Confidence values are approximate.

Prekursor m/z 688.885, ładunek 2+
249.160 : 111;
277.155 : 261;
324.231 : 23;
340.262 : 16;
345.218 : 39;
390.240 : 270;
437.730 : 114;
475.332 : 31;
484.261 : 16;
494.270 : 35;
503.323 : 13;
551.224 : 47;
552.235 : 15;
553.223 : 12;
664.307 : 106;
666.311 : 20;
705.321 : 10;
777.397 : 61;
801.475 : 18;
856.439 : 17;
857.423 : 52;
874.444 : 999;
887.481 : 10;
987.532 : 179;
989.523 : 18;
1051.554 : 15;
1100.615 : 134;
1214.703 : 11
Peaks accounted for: {"y4": 551.224, "y5": 664.307, "y6": 777.397, "y7": 874.444, "y7++": 437.730, "y8": 987.532, "y8++": 494.270, "y9": 1100.615, "b2": 277.155, "b3": 390.240, "b4": 503.323, "y7-H2O": 856.439, "y7-NH3": 857.423, "a2": 249.160, "a4": 475.332, "internal-LLP": 324.231, "internal-LLL": 340.262, "internal-PLIC[+57.0215]": 484.261}
Putative IDs: {"YLLLPLIC[+57.0215]SER": "99%"}
Modifications: carbamidomethylation on C8
Matched intensity: 94%
Backbone bonds with an ion: 6 of 10
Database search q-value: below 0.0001

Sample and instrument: Species sampled: Adineta vaga. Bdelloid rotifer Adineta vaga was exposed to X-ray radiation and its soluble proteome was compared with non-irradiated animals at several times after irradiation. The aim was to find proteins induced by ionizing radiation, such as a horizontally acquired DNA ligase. The sample: material: whole animal soluble protein extract. Digestion enzyme: trypsin. Recorded on timsTOF Pro.